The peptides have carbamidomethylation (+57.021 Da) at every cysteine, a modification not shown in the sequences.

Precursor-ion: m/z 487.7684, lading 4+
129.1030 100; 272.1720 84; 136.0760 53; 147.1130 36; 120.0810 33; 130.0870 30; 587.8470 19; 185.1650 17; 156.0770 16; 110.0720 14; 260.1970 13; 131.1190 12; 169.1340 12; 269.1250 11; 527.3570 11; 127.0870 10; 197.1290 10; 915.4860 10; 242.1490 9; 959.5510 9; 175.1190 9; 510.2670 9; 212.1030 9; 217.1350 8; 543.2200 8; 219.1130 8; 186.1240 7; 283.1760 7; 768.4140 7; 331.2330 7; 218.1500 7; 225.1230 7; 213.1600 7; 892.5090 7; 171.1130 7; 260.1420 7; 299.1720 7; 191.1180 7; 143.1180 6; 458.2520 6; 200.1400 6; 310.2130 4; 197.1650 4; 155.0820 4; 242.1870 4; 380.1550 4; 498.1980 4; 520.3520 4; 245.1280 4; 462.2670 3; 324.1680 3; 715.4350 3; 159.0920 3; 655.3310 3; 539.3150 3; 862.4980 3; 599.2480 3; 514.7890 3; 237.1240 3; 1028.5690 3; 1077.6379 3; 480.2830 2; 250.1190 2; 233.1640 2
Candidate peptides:
1. IQGPNYTPGKKEDLFIK 99%
PTMs: none; Error: -1.1 ppm; Cleavages seen: 9 of 16; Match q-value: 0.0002; From protein: Elongation factor 2 (cot-3, Q96X45); Species: Neurospora crassa; Neutral mass: 1947.044 Da
What each peak is:
147.1130,y1
260.1970,y2
520.3520,y4
892.5090,y7
1077.6379,y9
539.3150,y9++
587.8470,y10++
242.1490,b2
299.1720,b3
510.2670,b5
129.1030,y1-H2O
130.0870,y1-NH3
242.1870,y2-H2O
768.4140,y13-NH3++
225.1230,b2-NH3
655.3310,b6-H2O
269.1250,int(GPN)
283.1760,int(PGK)
120.0810,immonium F
136.0760,immonium Y

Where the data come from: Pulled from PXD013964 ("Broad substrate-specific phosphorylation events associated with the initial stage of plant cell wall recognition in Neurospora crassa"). Taxonomy: Neurospora crassa. Sample details: strain: FGSC 2489; genotype: wild type; medium: Vogel's salts, pre-grown on 2% sucrose; treatment: cellobiose; dose: 0.5%; time: 2 minute. Digested with trypsin. Note that the instrument was Q Exactive.